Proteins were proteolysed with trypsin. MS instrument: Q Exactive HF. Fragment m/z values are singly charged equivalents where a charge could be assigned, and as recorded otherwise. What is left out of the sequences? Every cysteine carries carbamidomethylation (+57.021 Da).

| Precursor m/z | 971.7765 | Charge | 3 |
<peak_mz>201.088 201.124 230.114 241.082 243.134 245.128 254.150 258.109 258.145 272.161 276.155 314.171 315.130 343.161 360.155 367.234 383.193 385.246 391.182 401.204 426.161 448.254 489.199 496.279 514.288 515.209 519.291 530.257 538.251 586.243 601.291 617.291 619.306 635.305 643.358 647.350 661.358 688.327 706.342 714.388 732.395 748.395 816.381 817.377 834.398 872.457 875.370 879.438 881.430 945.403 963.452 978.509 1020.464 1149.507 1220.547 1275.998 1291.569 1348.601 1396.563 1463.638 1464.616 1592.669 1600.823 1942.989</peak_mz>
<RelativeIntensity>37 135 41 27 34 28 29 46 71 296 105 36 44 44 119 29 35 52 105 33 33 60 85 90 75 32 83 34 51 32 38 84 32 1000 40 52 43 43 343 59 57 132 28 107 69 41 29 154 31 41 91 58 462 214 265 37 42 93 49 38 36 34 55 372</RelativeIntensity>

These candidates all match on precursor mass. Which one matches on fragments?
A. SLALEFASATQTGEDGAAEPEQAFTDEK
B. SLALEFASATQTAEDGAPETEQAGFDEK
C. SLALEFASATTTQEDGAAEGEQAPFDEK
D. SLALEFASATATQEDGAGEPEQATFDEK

C.

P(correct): 99%
Peak labels:
y2	276.16
y3	391.18
y4	538.25
y5	635.31
y6	706.34
y7	834.40
y8	963.45
y9	1020.46
y10	1149.51
y11	1220.55
y13	1348.60
y14	1463.64
y15	1592.67
b2	201.12
b3	272.16
b4	385.25
b5	514.29
b6	661.36
b7	732.40
y2-H2O	258.15
y5-H2O	617.29
y6-H2O	688.33
y7-NH3	817.38
b3-H2O	254.15
b4-H2O	367.23
b5-H2O	496.28
b7-H2O	714.39
b9-H2O	872.46
int. AE	201.09
int. TQ	230.11
int. LE	243.13
int. PF	245.13
int. QE	258.11
int. ALE	314.17
int. GEQ	315.13
int. PFD	360.16
int. PFDE	489.20